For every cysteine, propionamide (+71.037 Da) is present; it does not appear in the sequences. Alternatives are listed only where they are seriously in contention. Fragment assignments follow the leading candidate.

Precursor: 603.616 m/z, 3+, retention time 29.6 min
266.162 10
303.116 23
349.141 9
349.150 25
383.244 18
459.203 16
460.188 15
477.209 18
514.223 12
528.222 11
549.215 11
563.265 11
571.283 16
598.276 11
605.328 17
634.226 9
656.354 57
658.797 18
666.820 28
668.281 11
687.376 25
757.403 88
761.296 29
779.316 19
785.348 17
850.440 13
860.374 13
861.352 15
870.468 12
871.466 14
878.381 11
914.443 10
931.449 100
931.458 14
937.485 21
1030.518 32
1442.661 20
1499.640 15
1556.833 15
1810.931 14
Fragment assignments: y2-H2O at 266.162, b3 at 349.150, y3 at 383.244, b4-H2O at 459.203, b4 at 477.209, int(VCTC) at 549.215, y9-NH3++ at 571.283, b5-NH3 at 634.226, y5 at 656.354, y10++ at 666.820, y6 at 757.403, b6-H2O at 761.296, b6 at 779.316, b7-H2O at 860.374, b7-NH3 at 861.352, b7 at 878.381, y7 at 931.449, y8 at 1030.518, y11-H2O at 1442.661
Potential peptides:
#1 QGYQCQVCTCVVHK, probability 0.99
PTMs: only the fixed ones
Chemical formula: C75H121N23O23S3
Calculated monoisotopic mass: 1807.8168 Da
Intensity explained: 64%
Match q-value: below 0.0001
Observed mass: 1807.826 Da

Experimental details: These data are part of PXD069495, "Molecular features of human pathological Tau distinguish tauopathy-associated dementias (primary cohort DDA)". Sample source (organism): Homo sapiens. Conditions of this sample: material: cerebral cortex; clinical group: Alzheimer disease; extract: sarkosyl-insoluble fraction. The protease here was trypsin. Run on timsTOF Pro.